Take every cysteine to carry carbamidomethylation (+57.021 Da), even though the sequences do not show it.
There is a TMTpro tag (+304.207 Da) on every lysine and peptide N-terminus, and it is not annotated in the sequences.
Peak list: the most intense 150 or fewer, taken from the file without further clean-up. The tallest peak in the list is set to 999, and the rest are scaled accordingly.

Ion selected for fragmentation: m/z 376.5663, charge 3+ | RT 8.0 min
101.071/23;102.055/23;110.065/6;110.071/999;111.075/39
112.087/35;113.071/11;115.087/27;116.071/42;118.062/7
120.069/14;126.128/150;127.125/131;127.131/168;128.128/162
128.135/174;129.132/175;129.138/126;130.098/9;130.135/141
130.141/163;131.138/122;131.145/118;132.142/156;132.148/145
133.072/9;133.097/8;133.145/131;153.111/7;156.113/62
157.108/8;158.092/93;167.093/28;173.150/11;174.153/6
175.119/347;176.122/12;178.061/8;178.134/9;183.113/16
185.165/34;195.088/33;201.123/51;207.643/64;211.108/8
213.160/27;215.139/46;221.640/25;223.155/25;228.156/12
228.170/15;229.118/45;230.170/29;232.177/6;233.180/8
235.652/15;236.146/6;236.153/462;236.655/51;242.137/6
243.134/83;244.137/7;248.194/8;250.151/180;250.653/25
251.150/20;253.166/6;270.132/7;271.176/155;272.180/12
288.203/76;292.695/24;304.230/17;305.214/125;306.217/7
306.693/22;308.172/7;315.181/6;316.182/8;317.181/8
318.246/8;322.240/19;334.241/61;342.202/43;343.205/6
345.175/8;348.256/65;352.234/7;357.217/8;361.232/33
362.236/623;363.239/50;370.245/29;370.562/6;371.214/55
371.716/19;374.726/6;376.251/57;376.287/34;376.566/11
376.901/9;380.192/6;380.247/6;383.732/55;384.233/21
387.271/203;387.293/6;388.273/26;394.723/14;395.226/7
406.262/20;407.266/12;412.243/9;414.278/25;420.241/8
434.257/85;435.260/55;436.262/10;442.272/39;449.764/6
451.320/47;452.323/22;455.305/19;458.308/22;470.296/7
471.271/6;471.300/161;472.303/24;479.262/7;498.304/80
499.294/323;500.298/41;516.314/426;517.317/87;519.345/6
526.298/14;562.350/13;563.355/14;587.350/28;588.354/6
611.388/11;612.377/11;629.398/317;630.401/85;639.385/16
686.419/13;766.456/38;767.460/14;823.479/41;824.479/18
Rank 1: GHLEVLR (confident, 99%)
Mods: only the fixed ones
Monoisotopic mass: 1126.6783 Da
Share of listed intensity explained: 79%
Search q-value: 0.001
Protein match: 2-5A-dependent ribonuclease (Rnasel, Q05921)
Location: 179-185
Residues whose order the peaks leave open: none
Fragment annotation: 175.12 y1, 288.20 y2, 387.27 y3, 516.31 y4, 629.40 y5, 766.46 y6, 383.73 y6(2+), 362.24 b1, 499.29 b2, 250.15 b2(2+), 612.38 b3, 306.69 b3(2+), 371.21 b4(2+), 157.11 y1-H2O, 158.09 y1-NH3, 271.18 y2-NH3, 370.25 y3-NH3, 498.30 y4-H2O, 611.39 y5-H2O, 374.73 y6-H2O(2+), 334.24 a1, 471.30 a2, 370.56 precursor-H2O(3+), 376.57 precursor(3+), 185.17 VL-CO internal, 201.12 EV-CO internal, 211.11 EV-H2O internal, 213.16 VL internal, 215.14 LE-CO internal, 223.16 HL-CO internal, 229.12 EV internal, 243.13 LE internal, 251.15 HL internal, 342.20 LEV internal, 380.19 HLE internal, 479.26 HLEV internal, 102.06 immonium E, 110.07 immonium H, 112.09 immonium R-NH3, 305.21 intact tag, 126.13 tag reporter, 127.13 tag reporter, 127.13 tag reporter, 128.13 tag reporter, 128.14 tag reporter, 129.13 tag reporter, 129.14 tag reporter, 130.14 tag reporter, 130.14 tag reporter, 131.14 tag reporter, 131.15 tag reporter, 132.14 tag reporter, 132.15 tag reporter, 133.15 tag reporter, 111.08 immonium H+i, 176.12 y1+i, 244.14 LE internal+i, 250.65 b2(2+)+i, 272.18 y2-NH3+i, 306.22 intact tag+i, 343.21 LEV internal+i, 363.24 b1+i, 371.72 b4(2+)+i, 376.90 precursor(3+)+i, 384.23 y6(2+)+i, 388.27 y3+i, 472.30 a2+i, 500.30 b2+i, 517.32 y4+i, 630.40 y5+i, 767.46 y6+i

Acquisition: Species of origin: Mus musculus. Recorded for this sample: material: hematopoietic progenitor cells; extract: total proteome; mixed genotypes: Csnk1a1 wild type, heterozygous floxed, haploinsufficient, E98V mutant; fraction: 28. Peptides were generated by digestion with trypsin. Run on Orbitrap Exploris 480, fragmented with HCD.